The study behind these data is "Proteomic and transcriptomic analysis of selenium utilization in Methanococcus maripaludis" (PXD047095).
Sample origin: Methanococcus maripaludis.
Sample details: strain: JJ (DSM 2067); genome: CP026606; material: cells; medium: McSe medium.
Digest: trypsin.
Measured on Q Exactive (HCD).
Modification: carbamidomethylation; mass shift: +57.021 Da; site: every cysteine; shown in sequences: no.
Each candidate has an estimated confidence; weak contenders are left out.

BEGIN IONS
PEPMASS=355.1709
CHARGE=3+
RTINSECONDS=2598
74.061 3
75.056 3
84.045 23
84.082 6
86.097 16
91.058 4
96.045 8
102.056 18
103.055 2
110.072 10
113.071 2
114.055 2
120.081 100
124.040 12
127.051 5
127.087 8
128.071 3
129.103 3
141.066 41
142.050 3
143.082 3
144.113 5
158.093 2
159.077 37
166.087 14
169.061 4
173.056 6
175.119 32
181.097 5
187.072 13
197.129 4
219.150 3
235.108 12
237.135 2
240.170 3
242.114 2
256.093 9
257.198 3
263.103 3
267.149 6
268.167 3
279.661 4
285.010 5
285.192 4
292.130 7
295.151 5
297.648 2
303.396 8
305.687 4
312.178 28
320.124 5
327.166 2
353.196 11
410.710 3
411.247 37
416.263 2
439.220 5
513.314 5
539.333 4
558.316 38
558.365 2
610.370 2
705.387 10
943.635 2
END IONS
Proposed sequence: GEGDFFVHR, 99%
Modifications: none
Molecular formula: C48H66N14O14
Precursor mass error: +2.4 ppm
Cleavages seen: 7 of 8
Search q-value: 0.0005
Neutral mass: 1062.491 Da
Residues whose order the peaks leave open: G1-E2
Marked peaks: 84.045 [imm E-H2O]; 102.056 [imm E]; 110.072 [imm H]; 120.081 [imm F]; 158.093 [y(1)-NH3]; 159.077 [a(2)]; 169.061 [b(2)-H2O]; 173.056 [internal-GD]; 175.119 [y(1)]; 187.072 [b(2)]; 235.108 [internal-DF-CO]; 237.135 [internal-VH]; 263.103 [internal-DF]; 279.661 [y(4)²⁺]; 295.151 [y(2)-NH3]; 312.178 [y(2)]; 320.124 [internal-GDF]; 353.196 [y(5)²⁺]; 410.710 [y(6)²⁺]; 411.247 [y(3)]; 439.220 [y(7)²⁺]; 558.316 [y(4)]; 705.387 [y(5)]